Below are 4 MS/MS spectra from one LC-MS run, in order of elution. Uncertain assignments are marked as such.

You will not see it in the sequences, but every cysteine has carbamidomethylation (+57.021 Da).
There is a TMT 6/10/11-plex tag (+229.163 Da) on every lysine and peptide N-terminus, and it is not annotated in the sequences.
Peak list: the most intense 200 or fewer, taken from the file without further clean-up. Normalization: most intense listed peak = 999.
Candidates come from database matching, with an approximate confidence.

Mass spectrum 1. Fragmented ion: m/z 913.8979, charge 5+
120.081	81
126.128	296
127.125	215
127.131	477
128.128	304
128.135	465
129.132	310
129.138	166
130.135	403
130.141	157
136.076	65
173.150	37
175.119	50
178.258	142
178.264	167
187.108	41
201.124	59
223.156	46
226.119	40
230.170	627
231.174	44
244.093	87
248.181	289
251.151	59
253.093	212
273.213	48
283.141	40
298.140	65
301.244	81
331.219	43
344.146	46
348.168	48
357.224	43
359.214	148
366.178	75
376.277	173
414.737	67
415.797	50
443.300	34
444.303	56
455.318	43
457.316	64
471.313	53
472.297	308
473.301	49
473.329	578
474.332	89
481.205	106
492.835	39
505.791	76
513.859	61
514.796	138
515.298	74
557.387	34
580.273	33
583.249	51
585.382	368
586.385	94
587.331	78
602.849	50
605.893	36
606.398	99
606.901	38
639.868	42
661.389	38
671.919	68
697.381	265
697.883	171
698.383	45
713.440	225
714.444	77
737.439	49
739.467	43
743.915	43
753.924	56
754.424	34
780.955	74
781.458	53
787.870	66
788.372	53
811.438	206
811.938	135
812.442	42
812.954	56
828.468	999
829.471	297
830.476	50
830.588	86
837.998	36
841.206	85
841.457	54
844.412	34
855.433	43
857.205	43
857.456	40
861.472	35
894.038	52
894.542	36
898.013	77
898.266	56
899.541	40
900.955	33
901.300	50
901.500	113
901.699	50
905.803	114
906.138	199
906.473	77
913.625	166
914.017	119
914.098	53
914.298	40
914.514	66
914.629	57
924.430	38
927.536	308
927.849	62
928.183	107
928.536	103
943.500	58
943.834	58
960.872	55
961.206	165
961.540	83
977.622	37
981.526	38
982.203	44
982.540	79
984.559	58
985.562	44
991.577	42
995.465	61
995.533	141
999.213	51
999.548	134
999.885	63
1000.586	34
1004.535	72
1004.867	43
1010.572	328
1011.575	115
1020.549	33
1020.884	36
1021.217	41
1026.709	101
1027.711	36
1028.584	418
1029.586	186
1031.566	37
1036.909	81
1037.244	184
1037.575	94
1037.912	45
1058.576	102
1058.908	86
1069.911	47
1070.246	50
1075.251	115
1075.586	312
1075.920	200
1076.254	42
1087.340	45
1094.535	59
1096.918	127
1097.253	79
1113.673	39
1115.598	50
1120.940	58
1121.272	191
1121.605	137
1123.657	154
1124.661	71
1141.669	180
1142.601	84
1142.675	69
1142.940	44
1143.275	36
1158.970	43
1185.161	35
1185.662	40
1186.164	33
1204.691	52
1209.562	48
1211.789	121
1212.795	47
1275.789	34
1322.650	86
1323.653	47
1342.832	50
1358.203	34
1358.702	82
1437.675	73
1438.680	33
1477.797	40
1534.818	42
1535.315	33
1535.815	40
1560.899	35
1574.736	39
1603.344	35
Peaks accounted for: 126.128: reporter | 127.125: reporter | 127.131: reporter | 128.128: reporter | 128.135: reporter | 129.132: reporter | 129.138: reporter | 130.135: reporter | 130.141: reporter | 201.124: VT internal | 223.156: LH-CO internal | 226.119: PQ internal | 230.170: whole tag | 231.174: whole tag 13C | 244.093: QD internal | 251.151: LH internal | 253.093: HD internal | 283.141: PQG internal | 331.219: a1 | 344.146: DLD internal | 359.214: b1 | 366.178: LHD internal | 376.277: y1 | 415.797: y3++ | 444.303: a2 | 455.318: y2-H2O | 472.297: b2 | 473.301: b2 13C | 473.329: y2 | 474.332: y2 13C | 481.205: HDLD internal | 557.387: a3 | 583.249: PQGGQD internal | 585.382: b3 | 586.385: b3 13C | 639.868: b9++ | 697.381: b10++ | 697.883: b10++ 13C | 698.383: b10++ 13C2 | 713.440: b4 | 714.444: b4 13C | 753.924: b11++ | 754.424: b11++ 13C | 780.955: y10-CH4SO++ | 781.458: y10-CH4SO++ 13C | 811.438: b12++ | 811.938: b12++ 13C | 812.442: b12++ 13C2 | 812.954: y10++ | 828.468: b5 | 829.471: b5 13C | 830.476: b5 13C2 | 830.588: y3 | 899.541: a6 | 905.803: b23+++ | 906.138: b23+++ 13C | 906.473: b23+++ 13C2 | 927.536: b6 | 928.536: b6 13C | 943.500: b24+++ | 943.834: b24+++ 13C | 982.203: y23+++ | 982.540: y23+++ 13C | 1000.586: a7 | 1010.572: b7-H2O | 1011.575: b7-H2O 13C | 1020.549: y24+++ | 1020.884: y24+++ 13C | 1021.217: y24+++ 13C2 | 1028.584: b7 | 1029.586: b7 13C | 1058.576: b17-NH3++ | 1113.673: a8 | 1115.598: b18++ | 1123.657: b8-H2O | 1124.661: b8-H2O 13C | 1141.669: b8 | 1142.675: b8 13C | 1358.203: b23++ | 1358.702: b23++ 13C | 1560.899: y10-CH4SO
Proposed sequence: EIIQDVTLHDLDVANARPQGGQDILSM(ox)MGQLMKPK
Assignment confidence: toss-up, 50%
Competing matches: EIIQDVTLHDLDVANARPQGGQDILSMM(ox)GQLMKPK [long shot, 30%]; EIIQDVTLHDLDVANARPQGGQDILSMMGQLM(ox)KPK [long shot, 20%]
Localization is not certain.

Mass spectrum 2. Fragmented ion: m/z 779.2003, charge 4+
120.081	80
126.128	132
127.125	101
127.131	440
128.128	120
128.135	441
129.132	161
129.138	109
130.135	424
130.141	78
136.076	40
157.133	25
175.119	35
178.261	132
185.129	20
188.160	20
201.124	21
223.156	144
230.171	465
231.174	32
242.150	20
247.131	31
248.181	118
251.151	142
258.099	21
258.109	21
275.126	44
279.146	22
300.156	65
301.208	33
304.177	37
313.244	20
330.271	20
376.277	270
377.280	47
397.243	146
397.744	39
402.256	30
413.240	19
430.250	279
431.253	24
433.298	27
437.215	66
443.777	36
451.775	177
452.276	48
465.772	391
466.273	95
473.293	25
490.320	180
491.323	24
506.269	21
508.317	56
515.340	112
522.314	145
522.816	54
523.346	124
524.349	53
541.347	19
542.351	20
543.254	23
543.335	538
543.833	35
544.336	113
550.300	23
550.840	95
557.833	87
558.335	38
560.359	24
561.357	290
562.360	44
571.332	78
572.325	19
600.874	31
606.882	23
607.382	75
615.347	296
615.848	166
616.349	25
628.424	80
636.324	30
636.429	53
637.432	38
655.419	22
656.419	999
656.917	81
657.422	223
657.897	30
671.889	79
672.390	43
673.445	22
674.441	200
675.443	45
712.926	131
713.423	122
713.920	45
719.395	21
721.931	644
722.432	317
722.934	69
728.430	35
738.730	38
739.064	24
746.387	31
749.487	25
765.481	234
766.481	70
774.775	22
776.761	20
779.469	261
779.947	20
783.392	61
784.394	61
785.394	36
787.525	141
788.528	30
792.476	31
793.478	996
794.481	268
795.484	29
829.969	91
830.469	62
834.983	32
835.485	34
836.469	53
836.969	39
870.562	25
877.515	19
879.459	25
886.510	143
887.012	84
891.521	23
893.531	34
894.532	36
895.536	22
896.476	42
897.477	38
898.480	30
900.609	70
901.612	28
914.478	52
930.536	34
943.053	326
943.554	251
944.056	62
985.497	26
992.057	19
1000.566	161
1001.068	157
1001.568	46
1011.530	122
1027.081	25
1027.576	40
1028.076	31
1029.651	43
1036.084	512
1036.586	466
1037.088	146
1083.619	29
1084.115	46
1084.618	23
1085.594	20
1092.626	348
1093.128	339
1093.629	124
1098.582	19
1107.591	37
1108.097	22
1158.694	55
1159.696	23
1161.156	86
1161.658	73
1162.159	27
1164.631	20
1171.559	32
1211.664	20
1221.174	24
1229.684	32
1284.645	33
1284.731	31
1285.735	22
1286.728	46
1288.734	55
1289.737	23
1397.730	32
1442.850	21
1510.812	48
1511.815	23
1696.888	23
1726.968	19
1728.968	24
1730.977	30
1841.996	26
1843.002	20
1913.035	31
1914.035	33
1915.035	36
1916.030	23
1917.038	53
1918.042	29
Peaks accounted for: 126.128: reporter | 127.125: reporter | 127.131: reporter | 128.128: reporter | 128.135: reporter | 129.132: reporter | 129.138: reporter | 130.135: reporter | 130.141: reporter | 157.133: LA-CO internal | 185.129: LA internal | 223.156: IH-CO internal | 230.171: whole tag | 231.174: whole tag 13C | 247.131: HH-CO internal | 251.151: IH internal | 275.126: HH internal | 300.156: LAD internal | 301.208: b1 | 376.277: y1 | 377.280: y1 13C | 397.243: b5++ | 397.744: b5++ 13C | 402.256: a2 | 413.240: LADL internal | 430.250: b2 | 431.253: b2 13C | 437.215: HLAD internal | 465.772: b6++ | 466.273: b6++ 13C | 473.293: y2-NH3 | 490.320: y2 | 491.323: y2 13C | 515.340: a3 | 522.314: b7++ | 522.816: b7++ 13C | 543.254: QREE internal | 543.335: b3 | 544.336: b3 13C | 557.833: b8++ | 558.335: b8++ 13C | 561.357: y3 | 562.360: y3 13C | 571.332: y8-NH3++ | 615.347: b9++ | 615.848: b9++ 13C | 616.349: b9++ 13C2 | 628.424: a4 | 656.419: b4 | 657.422: b4 13C | 657.897: y9++ | 671.889: b10++ | 672.390: b10++ 13C | 674.441: y4 | 675.443: y4 13C | 712.926: y10-H2O++ | 713.423: y10-H2O++ 13C | 713.920: y10-H2O++ 13C2 | 721.931: y10++ | 722.432: y10++ 13C | 722.934: y10++ 13C2 | 728.430: b11++ | 738.730: b17+++ | 739.064: b17+++ 13C | 765.481: a5 | 766.481: a5 13C | 787.525: y5 | 788.528: y5 13C | 793.478: b5 | 794.481: b5 13C | 795.484: b5 13C2 | 829.969: y12++ | 830.469: y12++ 13C | 836.469: b13++ | 836.969: b13++ 13C | 886.510: y13++ | 887.012: y13++ 13C | 900.609: y6 | 901.612: y6 13C | 930.536: b6 | 943.053: y14++ | 943.554: y14++ 13C | 944.056: y14++ 13C2 | 992.057: y15-NH3++ | 1000.566: y15++ | 1001.068: y15++ 13C | 1001.568: y15++ 13C2 | 1027.081: y16-H2O++ | 1027.576: y16-NH3++ | 1028.076: y16-NH3++ 13C | 1029.651: y7 | 1036.084: y16++ | 1036.586: y16++ 13C | 1037.088: y16++ 13C2 | 1083.619: y17-H2O++ | 1084.115: y17-NH3++ | 1084.618: y17-NH3++ 13C | 1092.626: y17++ | 1093.128: y17++ 13C | 1093.629: y17++ 13C2 | 1098.582: b17-H2O++ | 1107.591: b17++ | 1108.097: b17++ 13C | 1158.694: y8 | 1159.696: y8 13C | 1161.156: y18++ | 1161.658: y18++ 13C | 1162.159: y18++ 13C2 | 1221.174: y19-NH3++ | 1229.684: b9 | 1442.850: y10
Proposed sequence: AEIIHHLADLLTDQREEILLANK
Assignment confidence: near certain, 99%

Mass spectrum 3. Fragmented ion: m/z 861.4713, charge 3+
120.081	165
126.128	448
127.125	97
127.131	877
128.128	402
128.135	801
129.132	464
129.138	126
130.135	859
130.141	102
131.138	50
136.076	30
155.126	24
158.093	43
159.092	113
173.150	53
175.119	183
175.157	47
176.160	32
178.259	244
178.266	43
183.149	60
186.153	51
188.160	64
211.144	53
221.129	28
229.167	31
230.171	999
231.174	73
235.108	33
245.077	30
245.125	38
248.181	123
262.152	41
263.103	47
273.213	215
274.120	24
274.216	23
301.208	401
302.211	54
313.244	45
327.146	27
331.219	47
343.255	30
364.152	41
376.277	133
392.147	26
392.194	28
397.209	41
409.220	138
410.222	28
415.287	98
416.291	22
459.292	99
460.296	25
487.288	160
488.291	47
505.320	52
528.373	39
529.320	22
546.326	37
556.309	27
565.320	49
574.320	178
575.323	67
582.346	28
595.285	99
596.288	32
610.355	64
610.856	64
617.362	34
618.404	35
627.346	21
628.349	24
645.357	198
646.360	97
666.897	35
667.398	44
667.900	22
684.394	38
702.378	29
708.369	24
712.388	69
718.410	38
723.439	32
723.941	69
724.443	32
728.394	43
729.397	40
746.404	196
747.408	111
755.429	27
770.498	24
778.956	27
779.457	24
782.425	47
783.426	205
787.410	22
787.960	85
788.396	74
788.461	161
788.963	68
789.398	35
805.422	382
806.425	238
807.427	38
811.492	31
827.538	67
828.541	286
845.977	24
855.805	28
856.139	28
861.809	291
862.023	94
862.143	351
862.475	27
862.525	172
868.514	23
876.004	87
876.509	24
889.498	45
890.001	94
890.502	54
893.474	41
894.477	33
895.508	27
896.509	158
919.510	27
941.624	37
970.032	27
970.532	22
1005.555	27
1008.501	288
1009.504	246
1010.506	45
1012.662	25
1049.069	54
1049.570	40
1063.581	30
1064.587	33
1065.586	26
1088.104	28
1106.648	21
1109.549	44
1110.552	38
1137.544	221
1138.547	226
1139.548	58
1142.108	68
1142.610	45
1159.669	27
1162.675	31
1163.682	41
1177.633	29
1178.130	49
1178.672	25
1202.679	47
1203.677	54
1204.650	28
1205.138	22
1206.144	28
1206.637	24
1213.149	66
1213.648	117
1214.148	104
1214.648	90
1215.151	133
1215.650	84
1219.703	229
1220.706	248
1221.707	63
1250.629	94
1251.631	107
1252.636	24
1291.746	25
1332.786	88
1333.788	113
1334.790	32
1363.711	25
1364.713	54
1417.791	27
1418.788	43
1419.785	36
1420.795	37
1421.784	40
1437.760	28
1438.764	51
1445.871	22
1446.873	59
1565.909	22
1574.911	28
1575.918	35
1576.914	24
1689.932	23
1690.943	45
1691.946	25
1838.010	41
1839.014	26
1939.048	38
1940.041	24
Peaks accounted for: 120.081: Imm-F | 126.128: reporter | 127.125: reporter | 127.131: reporter | 128.128: reporter | 128.135: reporter | 129.132: reporter | 129.138: reporter | 130.135: reporter | 130.141: reporter | 131.138: reporter | 158.093: y1-NH3 | 159.092: Imm-W | 175.119: y1 | 183.149: PI-CO internal | 211.144: PI internal | 230.171: whole tag | 231.174: whole tag 13C | 235.108: FS internal | 245.077: DE internal | 245.125: y2-NH3 | 262.152: y2 | 263.103: FD internal | 273.213: a1 | 274.120: WS internal | 274.216: a1 13C | 301.208: b1 | 302.211: b1 13C | 364.152: TFD internal | 392.147: FDE internal | 392.194: y3-NH3 | 397.209: PIGE internal | 409.220: y3 | 410.222: y3 13C | 415.287: GK internal | 416.291: GK internal 13C | 459.292: a2 | 460.296: a2 13C | 487.288: b2 | 488.291: b2 13C | 528.373: IGK internal | 546.326: a3 | 556.309: b3-H2O | 574.320: b3 | 575.323: b3 13C | 595.285: y5 | 596.288: y5 13C | 610.355: y9++ | 610.856: y9++ 13C | 617.362: a4 | 627.346: b4-H2O | 645.357: b4 | 646.360: b4 13C | 666.897: y10++ | 667.398: y10++ 13C | 667.900: y10++ 13C2 | 708.369: y6 | 718.410: a5 | 723.439: y11++ | 728.394: b5-H2O | 729.397: b5-H2O 13C | 746.404: b5 | 747.408: b5 13C | 778.956: y12-H2O++ | 779.457: y12-H2O++ 13C | 787.410: y7-H2O | 787.960: y12++ | 788.396: y7-NH3 | 788.461: y12++ 13C | 788.963: y12++ 13C2 | 789.398: y7-NH3 13C | 805.422: y7 | 806.425: y7 13C | 807.427: y7 13C2 | 855.805: p-NH3+++ | 856.139: p-NH3+++ 13C | 889.498: b12++ | 890.001: b12++ 13C | 890.502: b12++ 13C2 | 893.474: b6 | 894.477: b6 13C | 1008.501: b7 | 1009.504: b7 13C | 1010.506: b7 13C2 | 1109.549: a8 | 1110.552: a8 13C | 1137.544: b8 | 1138.547: b8 13C | 1139.548: b8 13C2 | 1162.675: y8 | 1163.682: y8 13C | 1202.679: y9-NH3 | 1203.677: y9-NH3 13C | 1204.650: b18++ | 1219.703: y9 | 1220.706: y9 13C | 1221.707: y9 13C2 | 1250.629: b9 | 1251.631: b9 13C | 1252.636: b9 13C2 | 1332.786: y10 | 1333.788: y10 13C | 1334.790: y10 13C2 | 1363.711: b10 | 1445.871: y11 | 1574.911: y12 | 1575.918: y12 13C | 1576.914: y12 13C2 | 1689.932: y13 | 1690.943: y13 13C | 1691.946: y13 13C2
Proposed sequence: AWSATFDELIGKPIGEFSR
Assignment confidence: near certain, 99%

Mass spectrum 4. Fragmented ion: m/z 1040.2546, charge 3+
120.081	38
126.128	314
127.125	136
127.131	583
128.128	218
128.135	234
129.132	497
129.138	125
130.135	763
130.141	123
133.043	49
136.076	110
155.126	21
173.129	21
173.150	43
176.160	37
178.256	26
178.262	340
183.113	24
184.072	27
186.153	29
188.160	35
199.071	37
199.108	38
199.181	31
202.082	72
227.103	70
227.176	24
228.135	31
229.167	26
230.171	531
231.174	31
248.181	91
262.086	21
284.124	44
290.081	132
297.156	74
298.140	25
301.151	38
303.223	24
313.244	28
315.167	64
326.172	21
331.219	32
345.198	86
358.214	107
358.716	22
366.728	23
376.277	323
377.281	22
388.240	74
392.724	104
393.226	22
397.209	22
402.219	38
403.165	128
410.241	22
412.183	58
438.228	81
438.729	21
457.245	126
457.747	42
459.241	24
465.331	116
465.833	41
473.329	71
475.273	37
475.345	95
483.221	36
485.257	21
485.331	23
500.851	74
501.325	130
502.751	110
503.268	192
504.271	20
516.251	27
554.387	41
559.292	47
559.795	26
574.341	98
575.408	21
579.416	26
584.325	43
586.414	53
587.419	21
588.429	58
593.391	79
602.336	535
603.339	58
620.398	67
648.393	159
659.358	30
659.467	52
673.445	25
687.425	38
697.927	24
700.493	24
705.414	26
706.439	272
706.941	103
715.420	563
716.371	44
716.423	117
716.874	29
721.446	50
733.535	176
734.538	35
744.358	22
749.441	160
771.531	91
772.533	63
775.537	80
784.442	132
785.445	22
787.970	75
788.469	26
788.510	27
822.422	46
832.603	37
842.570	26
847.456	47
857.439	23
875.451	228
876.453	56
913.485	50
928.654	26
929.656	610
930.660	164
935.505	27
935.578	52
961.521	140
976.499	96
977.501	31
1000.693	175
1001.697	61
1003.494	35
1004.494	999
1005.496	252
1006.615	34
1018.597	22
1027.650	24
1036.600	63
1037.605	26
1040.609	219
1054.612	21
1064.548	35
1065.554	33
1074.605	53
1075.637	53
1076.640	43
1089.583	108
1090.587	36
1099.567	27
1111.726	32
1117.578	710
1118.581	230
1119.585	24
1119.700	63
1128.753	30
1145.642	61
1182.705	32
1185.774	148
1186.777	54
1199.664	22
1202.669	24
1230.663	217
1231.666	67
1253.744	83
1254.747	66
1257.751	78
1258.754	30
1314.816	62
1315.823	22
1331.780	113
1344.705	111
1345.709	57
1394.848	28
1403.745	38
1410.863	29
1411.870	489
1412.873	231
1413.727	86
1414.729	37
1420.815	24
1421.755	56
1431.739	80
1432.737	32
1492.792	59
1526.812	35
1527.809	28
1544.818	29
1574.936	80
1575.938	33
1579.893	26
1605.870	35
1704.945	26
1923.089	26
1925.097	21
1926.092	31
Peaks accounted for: 126.128: reporter | 127.125: reporter | 127.131: reporter | 128.128: reporter | 128.135: reporter | 129.132: reporter | 129.138: reporter | 130.135: reporter | 130.141: reporter | 133.043: Imm-C(cam) | 136.076: Imm-Y | 184.072: NS-H2O internal | 199.108: PE-CO internal | 199.181: LI-CO internal | 202.082: NS internal | 227.103: PE internal | 227.176: LI internal | 228.135: IN internal | 230.171: whole tag | 231.174: whole tag 13C | 262.086: CE-CO internal | 284.124: PEG internal | 290.081: CE internal | 297.156: QAP internal | 315.167: INS internal | 345.198: b1 | 376.277: y1 | 377.281: y1 13C | 402.219: b2 | 403.165: LCE internal | 412.183: PEGQ internal | 465.331: y4++ | 465.833: y4++ 13C | 475.273: a3 | 483.221: PEGQA internal | 485.257: b3-H2O | 500.851: y5++ | 503.268: b3 | 504.271: b3 13C | 516.251: LCEL internal | 554.387: PVK internal | 574.341: a4 | 584.325: b4-H2O | 593.391: y7++ | 602.336: b4 | 603.339: b4 13C | 687.425: a5 | 697.927: y9-NH3++ | 706.439: y9++ | 706.941: y9++ 13C | 715.420: b5 | 716.423: b5 13C | 733.535: y2 | 734.538: y2 13C | 787.970: y10++ | 788.469: y10++ 13C | 832.603: y3 | 847.456: a6 | 857.439: b6-H2O | 875.451: b6 | 876.453: b6 13C | 929.656: y4 | 930.660: y4 13C | 976.499: a7 | 977.501: a7 13C | 1000.693: y5 | 1001.697: y5 13C | 1004.494: b7 | 1005.496: b7 13C | 1089.583: a8 | 1090.587: a8 13C | 1099.567: b8-H2O | 1111.726: y6-NH3 | 1117.578: b8 | 1118.581: b8 13C | 1119.585: b8 13C2 | 1128.753: y6 | 1185.774: y7 | 1186.777: y7 13C | 1202.669: y17++ | 1230.663: b9 | 1231.666: b9 13C | 1314.816: y8 | 1315.823: y8 13C | 1344.705: b10 | 1345.709: b10 13C | 1394.848: y9-NH3 | 1403.745: a11 | 1411.870: y9 | 1412.873: y9 13C | 1413.727: b11-H2O | 1414.729: b11-H2O 13C | 1431.739: b11 | 1432.737: b11 13C | 1526.812: b12-H2O | 1527.809: b12-H2O 13C | 1544.818: b12 | 1574.936: y10 | 1575.938: y10 13C
Proposed sequence: DGTVLCELINSLYPEGQAPVKK
Assignment confidence: near certain, 99%

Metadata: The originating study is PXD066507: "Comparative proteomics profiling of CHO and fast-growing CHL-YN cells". This one is from Cricetulus griseus. The study compares the proteomes of antibody-producing Chinese hamster lung (CHL-YN) cells, antibody-producing CHO-K1 cells and Chinese hamster lung tissue. The aim is to find which features of the fast-growing CHL-YN host come from the tissue and which are unique to the cell line. Biological triplicates of each group were TMT10plex-labelled, pooled and fractionated into 24 fractions, so each run holds all groups. Conditions of this sample: tmt channels: CHO-K1-IgG cells, CHL-YN-IgG cells, lung tissue (triplicates); fraction: 24. Protein digestion was performed with trypsin. Peptides were fragmented with HCD and the spectra were recorded on Orbitrap Fusion Lumos.